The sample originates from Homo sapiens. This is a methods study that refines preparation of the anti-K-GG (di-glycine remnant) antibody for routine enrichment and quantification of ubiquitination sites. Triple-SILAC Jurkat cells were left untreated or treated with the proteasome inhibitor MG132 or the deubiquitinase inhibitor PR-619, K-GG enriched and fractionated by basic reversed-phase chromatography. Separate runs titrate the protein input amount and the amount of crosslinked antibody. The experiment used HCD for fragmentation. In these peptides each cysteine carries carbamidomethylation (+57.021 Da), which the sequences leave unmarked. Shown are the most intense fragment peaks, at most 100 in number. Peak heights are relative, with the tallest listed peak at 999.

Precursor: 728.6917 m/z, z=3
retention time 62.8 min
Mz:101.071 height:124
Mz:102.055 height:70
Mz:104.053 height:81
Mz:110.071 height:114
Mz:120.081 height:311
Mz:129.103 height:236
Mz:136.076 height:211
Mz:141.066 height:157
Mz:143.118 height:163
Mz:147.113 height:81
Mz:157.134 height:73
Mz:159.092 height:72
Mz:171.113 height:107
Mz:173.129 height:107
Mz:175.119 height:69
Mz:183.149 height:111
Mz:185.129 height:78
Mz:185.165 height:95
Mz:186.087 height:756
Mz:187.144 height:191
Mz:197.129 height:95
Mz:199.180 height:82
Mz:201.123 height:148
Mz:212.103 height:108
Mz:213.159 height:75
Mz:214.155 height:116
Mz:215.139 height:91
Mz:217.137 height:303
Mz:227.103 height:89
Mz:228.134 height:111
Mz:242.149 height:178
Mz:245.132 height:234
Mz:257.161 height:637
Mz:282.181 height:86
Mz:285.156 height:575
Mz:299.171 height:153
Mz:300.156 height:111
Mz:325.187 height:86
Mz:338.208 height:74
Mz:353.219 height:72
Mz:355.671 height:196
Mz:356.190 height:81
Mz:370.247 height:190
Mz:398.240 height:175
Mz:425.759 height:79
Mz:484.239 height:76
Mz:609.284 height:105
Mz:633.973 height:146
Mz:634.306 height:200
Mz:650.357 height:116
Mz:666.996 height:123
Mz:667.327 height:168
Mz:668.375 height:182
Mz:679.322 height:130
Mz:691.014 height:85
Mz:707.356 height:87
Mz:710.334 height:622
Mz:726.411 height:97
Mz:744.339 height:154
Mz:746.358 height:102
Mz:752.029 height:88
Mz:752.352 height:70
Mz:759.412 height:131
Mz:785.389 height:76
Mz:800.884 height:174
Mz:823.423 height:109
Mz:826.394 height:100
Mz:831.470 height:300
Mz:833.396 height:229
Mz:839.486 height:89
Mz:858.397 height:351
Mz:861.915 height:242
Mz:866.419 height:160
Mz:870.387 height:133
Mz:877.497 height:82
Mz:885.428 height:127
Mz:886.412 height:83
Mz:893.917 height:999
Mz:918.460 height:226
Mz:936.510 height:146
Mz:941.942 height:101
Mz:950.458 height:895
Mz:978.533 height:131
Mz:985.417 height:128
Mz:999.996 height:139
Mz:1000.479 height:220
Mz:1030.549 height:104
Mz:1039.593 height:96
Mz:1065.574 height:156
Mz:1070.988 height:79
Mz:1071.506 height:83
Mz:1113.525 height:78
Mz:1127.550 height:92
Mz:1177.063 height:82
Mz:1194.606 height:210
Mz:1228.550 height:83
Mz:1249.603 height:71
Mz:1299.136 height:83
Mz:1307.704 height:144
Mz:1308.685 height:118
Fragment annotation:
y1 175.119
y3++ 212.103
y4 609.284
y6 870.387
y7 985.417
y8 1113.525
y9 1228.550
y11++ 744.339
y12++ 800.884
y13++ 858.397
y14++ 893.917
y15++ 950.458
y16++ 999.996
y16+++ 666.996
b3 186.087
b4 285.156
b5 398.240
y13-CH4SO++ 826.394
y14-CH4SO++ 861.915
y15-CH4SO++ 918.460
y15-NH3++ 941.942
a4 257.161
a5 370.247
parent-CH4SO+++ 707.356
GAV internal 228.134
LAD internal 300.156
M immonium 104.053
F immonium 120.081
W immonium 159.092
y16+++ iso1 667.327
Peptide matches:
1. GGAVLADIMKDKDNFWM(ox)TR: confident
Modifications: oxidation on M17
Molecular formula: C95H150N26O29S2
Monoisotopic mass: 2183.0503 Da
Protein match: Actin-related protein 2 (ACTR2, P61160)
Species: Homo sapiens
Order not fixed by the main ion series: G1-A3, M9-K10, N14-F15, M17-T18